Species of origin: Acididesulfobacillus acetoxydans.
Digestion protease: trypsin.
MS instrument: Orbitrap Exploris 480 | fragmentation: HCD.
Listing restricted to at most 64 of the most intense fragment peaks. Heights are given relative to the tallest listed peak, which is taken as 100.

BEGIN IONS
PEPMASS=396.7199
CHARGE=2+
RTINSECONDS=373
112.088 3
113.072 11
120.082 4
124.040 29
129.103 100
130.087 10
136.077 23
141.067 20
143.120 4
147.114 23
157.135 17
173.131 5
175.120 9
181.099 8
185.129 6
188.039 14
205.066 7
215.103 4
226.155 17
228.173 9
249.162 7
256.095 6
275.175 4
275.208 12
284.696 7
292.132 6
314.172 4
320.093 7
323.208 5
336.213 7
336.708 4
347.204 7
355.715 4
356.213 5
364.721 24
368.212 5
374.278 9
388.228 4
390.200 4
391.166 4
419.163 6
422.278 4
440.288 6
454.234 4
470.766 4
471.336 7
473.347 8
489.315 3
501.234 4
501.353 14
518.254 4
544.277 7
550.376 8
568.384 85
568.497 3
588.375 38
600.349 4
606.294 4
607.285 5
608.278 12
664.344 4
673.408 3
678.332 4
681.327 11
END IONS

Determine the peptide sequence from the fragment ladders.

The neutral mass calculated from the precursor m/z 396.7199 and charge 2+ is 791.425 Da.

We read the y series from the C-terminus, starting from water plus a proton (19.018):
y1 147.114: +128.096 = K
y2 275.208: +128.094 = K
y3 374.278: +99.070 = V
y4 473.347: +99.069 = V
y5 588.375: +115.028 = D
The gap from the last y ion to the whole peptide (MH+) is 204.06, which corresponds to a gap (could be C + T, or G + M(+15.99), in either order)

We read the b series from the N-terminus, starting from a proton (1.007):
b2 205.066: +204.059 = a gap (could be C + T, or G + M(+15.99), in either order)
b3 320.093: +115.027 = D
b4 419.163: +99.070 = V
What is left from the last b ion to MH+ less water: 355.26 = a gap, left open

Reading, N- to C-terminus: {204.059}DVVKK (unresolved stretches are given as masses).

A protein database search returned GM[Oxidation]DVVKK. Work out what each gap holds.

GM[Oxidation] accounts for the 204.059 gap (calc. 204.057).
Calculated mass 791.421 Da; observed 791.425 Da.

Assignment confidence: very high
Fragment annotation: 129.103 -> y1-H2O; 130.087 -> y1-NH3; 141.067 -> b2-CH4SO; 147.114 -> y1; 205.066 -> b2; 256.095 -> b3-CH4SO; 275.208 -> y2; 320.093 -> b3; 336.213 -> y6-CH4SO 2+; 364.721 -> precursor-CH4SO 2+; 368.212 -> y6 2+; 374.278 -> y3; 391.166 -> a4; 419.163 -> b4; 454.234 -> b5-CH4SO; 473.347 -> y4; 588.375 -> y5